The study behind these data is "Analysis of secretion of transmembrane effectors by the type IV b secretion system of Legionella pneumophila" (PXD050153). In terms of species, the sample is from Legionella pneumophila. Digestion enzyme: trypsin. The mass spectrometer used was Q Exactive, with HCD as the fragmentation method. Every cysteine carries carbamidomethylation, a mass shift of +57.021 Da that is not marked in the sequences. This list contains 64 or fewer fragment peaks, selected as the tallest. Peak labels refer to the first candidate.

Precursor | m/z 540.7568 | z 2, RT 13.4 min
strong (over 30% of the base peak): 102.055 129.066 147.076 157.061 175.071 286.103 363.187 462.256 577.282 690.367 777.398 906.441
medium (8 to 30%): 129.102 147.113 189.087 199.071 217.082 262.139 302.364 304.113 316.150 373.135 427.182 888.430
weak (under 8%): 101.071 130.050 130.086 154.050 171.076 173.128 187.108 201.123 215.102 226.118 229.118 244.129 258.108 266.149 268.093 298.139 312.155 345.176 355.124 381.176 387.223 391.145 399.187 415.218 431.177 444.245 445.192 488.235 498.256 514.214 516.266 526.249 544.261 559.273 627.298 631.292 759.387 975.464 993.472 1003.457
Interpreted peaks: {"y1 +K": 147.113, "y2 +D": 262.139, "y3 +T": 363.187, "y4 +V": 462.256, "y5 +D": 577.282, "y6 +L": 690.367, "y7 +S": 777.398, "y8 +E": 906.441, "y9 +S": 993.472, "b2 +SS": 175.071, "b3 +E": 304.113, "b4 +S": 391.145, "y1-H2O": 129.102, "y1-NH3": 130.086, "y2-H2O": 244.129, "y3-H2O": 345.176, "y4-H2O": 444.245, "y5-H2O": 559.273, "y7-H2O": 759.387, "y8-H2O": 888.430, "y9-H2O": 975.464, "y9-H2O²⁺": 488.235, "b2-H2O": 157.061, "b3-H2O": 286.103, "b4-H2O": 373.135, "a2": 147.076, "internal SL-CO": 173.128, "internal DV-CO": 187.108, "internal SE-CO": 189.087, "internal SE-H2O": 199.071, "internal SL": 201.123, "internal DV": 215.102, "internal SE": 217.082, "internal LD": 229.118, "internal SLD-H2O": 298.139, "internal SLD": 316.150, "internal SLDV": 415.218, "internal DVTD": 431.177, "internal ESLD": 445.192, "imm. E": 102.055}
Possible sequences:
1. SSESLDVTDK 0.99
Formula: C43H73N11O21
Theoretical neutral mass: 1079.4982 Da
Mass error: +0.7 ppm
Intensity explained: 86%
Measured neutral mass: 1079.499 Da
Peptide ends: one end was not made by the enzyme
Residues the ladder does not order: none